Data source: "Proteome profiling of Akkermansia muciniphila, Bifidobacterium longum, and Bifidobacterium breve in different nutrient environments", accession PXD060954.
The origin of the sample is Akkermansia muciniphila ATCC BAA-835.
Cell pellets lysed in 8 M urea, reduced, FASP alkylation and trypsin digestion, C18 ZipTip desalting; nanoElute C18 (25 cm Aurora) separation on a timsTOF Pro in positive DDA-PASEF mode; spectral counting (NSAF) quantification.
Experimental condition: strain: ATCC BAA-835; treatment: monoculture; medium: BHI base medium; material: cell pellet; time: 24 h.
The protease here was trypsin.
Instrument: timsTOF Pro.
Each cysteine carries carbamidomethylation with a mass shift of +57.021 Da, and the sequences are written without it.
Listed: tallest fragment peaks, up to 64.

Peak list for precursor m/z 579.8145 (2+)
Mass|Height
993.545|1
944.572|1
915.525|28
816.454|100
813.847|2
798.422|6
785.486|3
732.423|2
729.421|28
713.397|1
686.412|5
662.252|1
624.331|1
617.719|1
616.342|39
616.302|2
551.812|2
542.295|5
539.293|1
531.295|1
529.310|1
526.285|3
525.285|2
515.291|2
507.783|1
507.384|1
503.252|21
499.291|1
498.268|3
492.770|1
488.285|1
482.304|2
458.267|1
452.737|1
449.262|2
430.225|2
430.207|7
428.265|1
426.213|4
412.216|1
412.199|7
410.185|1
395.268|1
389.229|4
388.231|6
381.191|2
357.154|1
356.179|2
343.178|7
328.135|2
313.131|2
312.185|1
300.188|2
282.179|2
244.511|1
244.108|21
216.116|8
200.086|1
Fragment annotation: 388.23 is y4, 503.25 is y5, 616.34 is y6, 729.42 is y7, 816.45 is y8, 915.53 is y9, 458.27 is y9^2+, 244.11 is b2, 343.18 is b3, 430.21 is b4, 449.26 is y9-H2O^2+, 542.30 is y10-H2O^2+, 412.20 is b4-H2O, 525.29 is b5-H2O, 216.12 is a2
Leading candidate: GWVSLLDAAAR (99%)
Formula: C52H83N15O15
Intensity explained: 78%
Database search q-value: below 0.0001
Neutral mass: 1157.614 Da
Order not shown by the fragments: G1-W2, A8-R11